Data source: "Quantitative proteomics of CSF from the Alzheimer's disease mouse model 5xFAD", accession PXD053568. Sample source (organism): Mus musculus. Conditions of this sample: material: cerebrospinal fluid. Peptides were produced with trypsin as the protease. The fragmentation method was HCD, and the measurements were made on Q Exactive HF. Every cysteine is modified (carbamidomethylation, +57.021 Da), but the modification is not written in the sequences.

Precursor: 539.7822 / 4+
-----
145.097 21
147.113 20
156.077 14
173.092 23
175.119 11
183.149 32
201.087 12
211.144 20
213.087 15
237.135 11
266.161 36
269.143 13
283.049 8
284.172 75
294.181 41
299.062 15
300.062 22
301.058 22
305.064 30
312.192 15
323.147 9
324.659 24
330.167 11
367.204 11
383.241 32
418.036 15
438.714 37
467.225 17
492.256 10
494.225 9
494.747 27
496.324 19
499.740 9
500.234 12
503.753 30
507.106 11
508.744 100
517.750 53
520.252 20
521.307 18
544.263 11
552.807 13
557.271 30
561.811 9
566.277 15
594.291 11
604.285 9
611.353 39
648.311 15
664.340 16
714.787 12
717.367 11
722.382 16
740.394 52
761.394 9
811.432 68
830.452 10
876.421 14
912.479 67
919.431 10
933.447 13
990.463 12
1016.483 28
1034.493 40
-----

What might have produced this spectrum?
PDGLHQLDGTPLTAEDIVHK
Probability: 99%
Close rivals: none close

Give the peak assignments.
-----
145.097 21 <internal TA-28>
147.113 20 <y1>
156.077 14 <?>
173.092 23 <internal TA>
175.119 11 <?>
183.149 32 <internal PL-28>
201.087 12 <internal AE>
211.144 20 <internal PL>
213.087 15 <b2>
237.135 11 <internal VH>
266.161 36 <y2-18>
269.143 13 <?>
283.049 8 <?>
284.172 75 <y2>
294.181 41 <internal TPL-18>
299.062 15 <?>
300.062 22 <?>
301.058 22 <?>
305.064 30 <?>
312.192 15 <internal TPL>
323.147 9 <?>
324.659 24 <b6^2>
330.167 11 <?>
367.204 11 <?>
383.241 32 <y3>
418.036 15 <?>
438.714 37 <b8^2>
467.225 17 <b9^2>
492.256 10 <a5>
494.225 9 <?>
494.747 27 <?>
496.324 19 <y4>
499.740 9 <?>
500.234 12 <?>
503.753 30 <?>
507.106 11 <?>
508.744 100 <b10-18^2>
517.750 53 <b10^2>
520.252 20 <b5>
521.307 18 <?>
544.263 11 <?>
552.807 13 <y10-18^2>
557.271 30 <b11-18^2>
561.811 9 <y10^2>
566.277 15 <b11^2>
594.291 11 <?>
604.285 9 <?>
611.353 39 <y5>
648.311 15 <b6>
664.340 16 <b13-18^2>
714.787 12 <?>
717.367 11 <?>
722.382 16 <y6-18>
740.394 52 <y6>
761.394 9 <b7>
811.432 68 <y7>
830.452 10 <?>
876.421 14 <b8>
912.479 67 <y8>
919.431 10 <?>
933.447 13 <b9>
990.463 12 <?>
1016.483 28 <b10-18>
1034.493 40 <b10>
-----

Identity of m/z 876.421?
m/z: 876.421 | Ion: b8 | Description: the first 8 residues (PDGLHQLD), charge 1+

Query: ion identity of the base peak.
The peak at m/z 508.744 belongs to b10-18^2, i.e. the first 10 residues (PDGLHQLDGT), charge 2+ after loss of water.